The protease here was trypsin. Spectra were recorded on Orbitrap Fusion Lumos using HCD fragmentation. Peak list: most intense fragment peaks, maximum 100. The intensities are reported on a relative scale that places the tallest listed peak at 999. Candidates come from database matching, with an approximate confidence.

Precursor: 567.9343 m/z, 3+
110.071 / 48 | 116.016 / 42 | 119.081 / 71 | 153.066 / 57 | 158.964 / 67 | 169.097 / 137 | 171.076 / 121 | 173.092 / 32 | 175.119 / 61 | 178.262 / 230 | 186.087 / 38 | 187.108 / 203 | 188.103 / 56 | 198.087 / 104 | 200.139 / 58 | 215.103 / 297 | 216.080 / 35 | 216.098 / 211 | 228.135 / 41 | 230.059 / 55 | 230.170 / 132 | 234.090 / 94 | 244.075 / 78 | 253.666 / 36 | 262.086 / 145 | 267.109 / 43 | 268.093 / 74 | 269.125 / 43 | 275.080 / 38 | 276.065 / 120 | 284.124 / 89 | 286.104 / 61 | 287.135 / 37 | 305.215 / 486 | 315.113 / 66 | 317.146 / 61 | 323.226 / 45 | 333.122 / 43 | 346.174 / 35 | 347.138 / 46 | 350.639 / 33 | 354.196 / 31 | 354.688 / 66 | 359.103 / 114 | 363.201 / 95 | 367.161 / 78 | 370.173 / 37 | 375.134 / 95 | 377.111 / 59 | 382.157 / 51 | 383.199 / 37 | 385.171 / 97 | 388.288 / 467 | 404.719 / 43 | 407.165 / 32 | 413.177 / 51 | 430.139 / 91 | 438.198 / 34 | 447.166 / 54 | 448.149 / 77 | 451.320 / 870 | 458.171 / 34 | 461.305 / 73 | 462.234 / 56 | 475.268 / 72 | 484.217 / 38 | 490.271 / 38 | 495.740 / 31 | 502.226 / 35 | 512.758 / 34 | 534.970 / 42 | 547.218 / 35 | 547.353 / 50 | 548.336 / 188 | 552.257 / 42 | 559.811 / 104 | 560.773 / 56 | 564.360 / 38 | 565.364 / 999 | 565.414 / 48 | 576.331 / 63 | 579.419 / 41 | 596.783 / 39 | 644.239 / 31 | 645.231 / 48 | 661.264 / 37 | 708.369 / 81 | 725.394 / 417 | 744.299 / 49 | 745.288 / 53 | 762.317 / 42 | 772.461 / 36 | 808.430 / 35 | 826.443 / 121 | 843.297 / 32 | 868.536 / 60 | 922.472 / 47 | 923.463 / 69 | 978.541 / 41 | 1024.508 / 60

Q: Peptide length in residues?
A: Residues: 12.

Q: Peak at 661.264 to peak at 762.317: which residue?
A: It works out to 101.053, which fits threonine (T) (residue mass 101.048).

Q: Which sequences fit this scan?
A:
* VDC(+57.02)TANTNTC(+57.02)NK(+304.21), 99%

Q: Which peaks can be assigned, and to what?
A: 451.320 -> y(1); 565.364 -> y(2); 725.394 -> y(3); 363.201 -> y(3)^2; 826.443 -> y(4); 215.103 -> b(2); 375.134 -> b(3); 547.218 -> b(5); 661.264 -> b(6); 762.317 -> b(7); 547.353 -> y(2)-H2O; 548.336 -> y(2)-NH3; 708.369 -> y(3)-NH3; 354.688 -> y(3)-NH3^2; 808.430 -> y(4)-H2O; 404.719 -> y(4)-H2O^2; 922.472 -> y(5)-H2O; 923.463 -> y(5)-NH3; 462.234 -> y(5)-NH3^2; 1024.508 -> y(6)-NH3; 512.758 -> y(6)-NH3^2; 458.171 -> b(4)-H2O; 644.239 -> b(6)-NH3; 744.299 -> b(7)-H2O; 745.288 -> b(7)-NH3; 187.108 -> a(2); 347.138 -> a(3); 173.092 -> internal TA; 186.087 -> internal AN; 188.103 -> internal NT-CO; 198.087 -> internal NT-H2O; 216.098 -> internal NT; 234.090 -> internal C(+57.02)T-CO; 244.075 -> internal C(+57.02)T-H2O; 262.086 -> internal C(+57.02)T; 269.125 -> internal TAN-H2O; 275.080 -> internal C(+57.02)N; 276.065 -> internal DC(+57.02); 287.135 -> internal TAN; 315.113 -> internal C(+57.02)TA-H2O; 317.146 -> internal TNT; 333.122 -> internal C(+57.02)TA; 359.103 -> internal DC(+57.02)T-H2O; 377.111 -> internal DC(+57.02)T; 447.166 -> internal C(+57.02)TAN; 448.149 -> internal DC(+57.02)TA; 305.215 -> cleaved tag

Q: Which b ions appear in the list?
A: b2, b3, b5, b6 and b7.

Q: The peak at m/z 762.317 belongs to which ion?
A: The ion observed at m/z 762.317 is b(7). It represents the first 7 residues (VDCTANT), charge 1+.

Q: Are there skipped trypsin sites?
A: It has none.

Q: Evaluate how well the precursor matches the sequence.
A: Against the calculated m/z of 567.9334, the error is +1.6 ppm.